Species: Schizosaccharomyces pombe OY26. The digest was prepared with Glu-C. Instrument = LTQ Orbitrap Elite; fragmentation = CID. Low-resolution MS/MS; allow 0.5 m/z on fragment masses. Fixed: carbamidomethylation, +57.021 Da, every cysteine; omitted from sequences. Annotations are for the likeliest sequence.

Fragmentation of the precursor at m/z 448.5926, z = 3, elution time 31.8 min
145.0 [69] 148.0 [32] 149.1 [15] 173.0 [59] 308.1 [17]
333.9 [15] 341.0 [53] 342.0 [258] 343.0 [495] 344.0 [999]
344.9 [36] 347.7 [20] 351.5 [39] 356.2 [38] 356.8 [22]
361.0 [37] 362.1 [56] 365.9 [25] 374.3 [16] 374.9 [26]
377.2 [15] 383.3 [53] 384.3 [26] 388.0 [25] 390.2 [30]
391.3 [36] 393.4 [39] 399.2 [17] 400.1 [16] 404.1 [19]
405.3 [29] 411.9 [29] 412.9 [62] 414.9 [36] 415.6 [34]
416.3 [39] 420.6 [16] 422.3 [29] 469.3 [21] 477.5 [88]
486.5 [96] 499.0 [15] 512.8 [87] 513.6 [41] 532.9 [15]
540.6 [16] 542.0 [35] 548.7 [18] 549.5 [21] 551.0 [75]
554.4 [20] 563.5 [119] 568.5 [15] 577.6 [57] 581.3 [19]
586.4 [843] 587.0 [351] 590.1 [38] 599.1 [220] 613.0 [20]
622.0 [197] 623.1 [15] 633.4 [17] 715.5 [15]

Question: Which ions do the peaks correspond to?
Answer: 148.0 y1, 173.0 b2, 343.0 b9³⁺, 422.3 y7²⁺, 477.5 y8-H2O²⁺, 486.5 y8²⁺, 551.0 y9²⁺, 563.5 b10²⁺, 586.4 y10²⁺, 599.1 b11²⁺, 622.0 y11²⁺

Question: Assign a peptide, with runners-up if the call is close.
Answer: TAAEKKQRLVAE
Conf.: near certain, 99%

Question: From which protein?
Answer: Large ribosomal subunit protein eL8 (rpl8, O13672), residues 101 to 112.